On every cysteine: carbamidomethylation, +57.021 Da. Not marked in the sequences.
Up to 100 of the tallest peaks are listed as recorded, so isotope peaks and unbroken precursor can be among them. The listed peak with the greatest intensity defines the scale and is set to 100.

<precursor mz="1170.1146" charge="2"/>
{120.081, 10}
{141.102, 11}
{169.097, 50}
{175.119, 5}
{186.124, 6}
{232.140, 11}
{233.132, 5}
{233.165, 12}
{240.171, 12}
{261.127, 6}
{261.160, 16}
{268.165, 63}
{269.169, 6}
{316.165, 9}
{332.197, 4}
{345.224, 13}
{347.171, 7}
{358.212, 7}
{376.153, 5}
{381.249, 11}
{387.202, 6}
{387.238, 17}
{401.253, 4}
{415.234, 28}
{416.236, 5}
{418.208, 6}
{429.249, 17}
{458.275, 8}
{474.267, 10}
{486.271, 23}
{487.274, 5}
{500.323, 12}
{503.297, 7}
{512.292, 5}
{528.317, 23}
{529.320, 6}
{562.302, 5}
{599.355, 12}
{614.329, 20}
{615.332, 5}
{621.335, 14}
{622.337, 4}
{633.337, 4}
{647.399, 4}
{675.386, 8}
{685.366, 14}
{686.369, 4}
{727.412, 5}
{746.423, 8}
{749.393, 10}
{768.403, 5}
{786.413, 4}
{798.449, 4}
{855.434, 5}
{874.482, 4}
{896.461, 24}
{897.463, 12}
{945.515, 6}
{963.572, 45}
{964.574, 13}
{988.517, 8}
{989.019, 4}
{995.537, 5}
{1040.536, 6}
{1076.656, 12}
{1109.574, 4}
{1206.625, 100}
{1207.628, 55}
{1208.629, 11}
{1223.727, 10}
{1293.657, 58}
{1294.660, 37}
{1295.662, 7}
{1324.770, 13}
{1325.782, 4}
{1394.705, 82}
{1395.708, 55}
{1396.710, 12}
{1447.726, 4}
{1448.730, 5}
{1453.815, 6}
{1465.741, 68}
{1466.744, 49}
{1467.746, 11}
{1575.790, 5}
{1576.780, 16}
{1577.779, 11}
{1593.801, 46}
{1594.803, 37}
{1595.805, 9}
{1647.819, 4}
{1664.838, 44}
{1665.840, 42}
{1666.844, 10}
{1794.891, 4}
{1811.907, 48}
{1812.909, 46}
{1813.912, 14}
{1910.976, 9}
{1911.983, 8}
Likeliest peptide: LFPAVFAQATSPNVFQFELGR
Est. probability: 99%
Calculated monoisotopic mass: 2338.2110 Da
Precursor mass error: +1.6 ppm
Intensity explained: 83%
Bonds covered: 19 of 20
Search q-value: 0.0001
Taxon: Homo sapiens
Precursor neutral mass: 2338.215 Da
Residues the ladder does not order: L1-F2
Fragment annotation: 1206.625 (y10); 1394.705 (y12); 1465.741 (y13); 268.165 (internal-PAV); 1293.657 (y11); 1395.708 (y12 iso1); 1207.628 (y10 iso1); 169.097 (internal-PA); 1466.744 (y13 iso1); 1811.907 (y16); 1593.801 (y14); 1812.909 (y16 iso1); 1664.838 (y15); 1665.840 (y15 iso1); 1294.660 (y11 iso1); 1594.803 (y14 iso1); 415.234 (internal-FPAV); 896.461 (y7); 528.317 (b5); 486.271 (internal-PAVFA); 614.329 (internal-PAVFAQ); 429.249 (b4); 1576.780 (y14-NH3); 261.160 (b2); 621.335 (y5); 1813.912 (y16 iso2); 345.224 (y3); 1396.710 (y12 iso2); 500.323 (a5); 897.463 (y7 iso1); 233.165 (a2); 1577.779 (y14-NH3 iso1); 232.140 (y2); 1467.746 (y13 iso2); 141.102 (internal-PA-CO); 1208.629 (y10 iso2); 1666.844 (y15 iso2); 749.393 (y6); 474.267 (y4); 120.081 (Imm-F); 1910.976 (y17); 1595.805 (y14 iso2); 316.165 (internal-FPA); 675.386 (b6); 1911.983 (y17 iso1); 746.423 (b7); 1295.662 (y11 iso2); 347.171 (internal-FAQ); 358.212 (b3); 529.320 (b5 iso1); 945.515 (b9); 269.169 (internal-PAV iso1); 418.208 (internal-FAQA); 615.332 (internal-PAVFAQ iso1); 995.537 (y8); 175.119 (y1); 487.274 (internal-PAVFA iso1); 416.236 (internal-FPAV iso1); 1575.790 (y14-H2O); 1448.730 (y13-H2O iso1); 1447.726 (y13-H2O); 1794.891 (y16-NH3); 401.253 (a4); 1109.574 (y9); 622.337 (y5 iso1); 1647.819 (y15-NH3); 874.482 (b8)

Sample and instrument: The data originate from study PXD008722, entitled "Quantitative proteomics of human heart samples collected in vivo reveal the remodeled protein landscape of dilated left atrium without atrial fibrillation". The sample was sourced from Homo sapiens. Sample conditions: material: right atrium biopsy; clinical group: mitral valve regurgitation; fraction: 6. Protease for the digest: trypsin. For these measurements the instrument was Q Exactive and fragmentation was done by HCD.